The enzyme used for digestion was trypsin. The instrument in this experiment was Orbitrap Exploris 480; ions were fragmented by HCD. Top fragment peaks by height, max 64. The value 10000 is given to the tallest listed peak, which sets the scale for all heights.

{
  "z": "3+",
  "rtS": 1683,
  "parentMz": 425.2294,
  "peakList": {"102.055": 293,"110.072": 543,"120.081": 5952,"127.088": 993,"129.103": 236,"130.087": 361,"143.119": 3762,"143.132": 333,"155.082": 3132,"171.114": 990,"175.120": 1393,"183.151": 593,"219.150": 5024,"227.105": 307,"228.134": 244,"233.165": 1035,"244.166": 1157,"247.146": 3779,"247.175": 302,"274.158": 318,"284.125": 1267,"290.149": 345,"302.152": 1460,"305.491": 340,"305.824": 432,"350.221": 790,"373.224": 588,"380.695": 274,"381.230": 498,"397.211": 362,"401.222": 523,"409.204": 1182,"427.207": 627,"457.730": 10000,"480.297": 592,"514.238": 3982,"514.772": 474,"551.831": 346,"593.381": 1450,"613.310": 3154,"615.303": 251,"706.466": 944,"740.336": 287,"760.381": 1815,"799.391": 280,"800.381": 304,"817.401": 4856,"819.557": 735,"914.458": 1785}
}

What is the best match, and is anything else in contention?
VFLPGFVSHDR (secure, 99%)

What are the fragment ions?
imm(H) (110.072); imm(F) (120.081); internal-PG-CO (127.088); internal-PG (155.082); y1 (175.120); a2 (219.150); b2 (247.146); y2 (290.149); internal-PGF (302.152); y8+++ (305.491); y6++ (380.695); internal-PGFV (401.222); y7++ (409.204); y3 (427.207); y8++ (457.730); y4 (514.238); y5 (613.310); y6 (760.381); y7-H2O (799.391); y7-NH3 (800.381); y7 (817.401); y8 (914.458)
Another precursor seems to contribute: AVGPELLLVHPK (3+, m/z 424.93): b2 (171.114); b3 (228.134); y2 (244.166); y3 (381.230); y4 (480.297); y5 (593.381); y6 (706.466)